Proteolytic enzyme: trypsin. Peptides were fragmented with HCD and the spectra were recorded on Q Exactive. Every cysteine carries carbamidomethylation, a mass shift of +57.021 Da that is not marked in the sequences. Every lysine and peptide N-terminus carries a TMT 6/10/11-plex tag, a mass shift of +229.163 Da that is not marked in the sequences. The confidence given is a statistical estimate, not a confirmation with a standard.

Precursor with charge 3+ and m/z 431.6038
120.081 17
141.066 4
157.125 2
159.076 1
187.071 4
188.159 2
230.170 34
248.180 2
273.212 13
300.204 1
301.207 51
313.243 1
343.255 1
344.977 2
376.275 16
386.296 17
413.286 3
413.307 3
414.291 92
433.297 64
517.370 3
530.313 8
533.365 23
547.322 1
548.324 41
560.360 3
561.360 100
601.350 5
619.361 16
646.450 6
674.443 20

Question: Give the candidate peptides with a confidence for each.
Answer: AIFLADGK, confident

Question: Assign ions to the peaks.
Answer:
120.081  immonium F
159.076  internal AD-28
187.071  internal AD
230.170  tag ion
273.212  a1
301.207  b1
376.275  y1
386.296  a2
414.291  b2
433.297  y2
530.313  y3-18
533.365  a3
548.324  y3
561.360  b3
601.350  y4-18
619.361  y4
646.450  a4
674.443  b4

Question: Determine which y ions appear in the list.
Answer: y1, y2, y3 and y4.